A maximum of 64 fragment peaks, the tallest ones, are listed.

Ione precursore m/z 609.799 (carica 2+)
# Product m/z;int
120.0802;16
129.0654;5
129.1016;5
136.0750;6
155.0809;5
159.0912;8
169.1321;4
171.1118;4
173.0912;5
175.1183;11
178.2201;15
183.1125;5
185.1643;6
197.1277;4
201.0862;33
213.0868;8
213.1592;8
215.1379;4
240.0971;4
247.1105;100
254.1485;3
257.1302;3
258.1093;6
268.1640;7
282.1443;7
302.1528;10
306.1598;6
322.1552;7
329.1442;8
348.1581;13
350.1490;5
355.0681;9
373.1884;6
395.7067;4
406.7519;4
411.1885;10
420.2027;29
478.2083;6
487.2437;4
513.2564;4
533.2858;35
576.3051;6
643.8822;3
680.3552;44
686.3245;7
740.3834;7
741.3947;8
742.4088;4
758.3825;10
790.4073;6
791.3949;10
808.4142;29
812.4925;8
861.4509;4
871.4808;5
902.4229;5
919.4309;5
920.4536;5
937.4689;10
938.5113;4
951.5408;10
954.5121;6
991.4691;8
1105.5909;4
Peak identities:
| m/z | ion |
|---|---|
| 175.1183 | y1 +R |
| 306.1598 | y2 +M |
| 420.2027 | y3 +N |
| 533.2858 | y4 +L |
| 680.3552 | y5 +F |
| 808.4142 | y6 +Q |
| 282.1443 | b3 +(pyro)-QVA |
| 411.1885 | b4 +E |
| 791.3949 | y6-NH3 |
| 991.4691 | y8-NH3 |
| 183.1125 | a2 |
| 254.1485 | a3 |
| 329.1442 | int AEQ |
| 120.0802 | immonium F |
First choice: (pyro)-QVAEQFLNMR
P(correct): 99%
Competing matches: none close
Modified residues: cyclisation to pyroglutamate on the N-terminus | Theoretical neutral mass: 1217.5863 Da | Intensity explained: 34% | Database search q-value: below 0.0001 | Protein: Cytochrome b-c1 complex subunit 2, mitochondrial (UQCRC2, P22695) | Residues: 232-241 | Observed mass: 1217.583 Da

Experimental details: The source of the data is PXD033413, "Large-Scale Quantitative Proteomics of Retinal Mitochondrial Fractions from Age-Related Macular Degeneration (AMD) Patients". Source species: Homo sapiens. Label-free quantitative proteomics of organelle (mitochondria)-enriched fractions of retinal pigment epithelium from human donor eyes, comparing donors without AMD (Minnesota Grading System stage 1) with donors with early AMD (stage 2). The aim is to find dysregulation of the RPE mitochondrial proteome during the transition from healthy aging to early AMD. RPE pellets freeze/thawed, differential centrifugation to organelle-enriched fraction; surfactant cocktail extraction, precipitation, on-pellet tryptic digestion; nano-LC (65 cm C18, 180 min) Orbitrap Fusion Lumos DDA, HCD, 240k MS1 (IonStar label-free). Experimental condition: material: retinal pigment epithelium, organelle-enriched fraction; clinical group: no AMD (Minnesota Grading System stage 1). The proteins had been digested by trypsin. Tandem mass spectra were obtained on Orbitrap Fusion Lumos.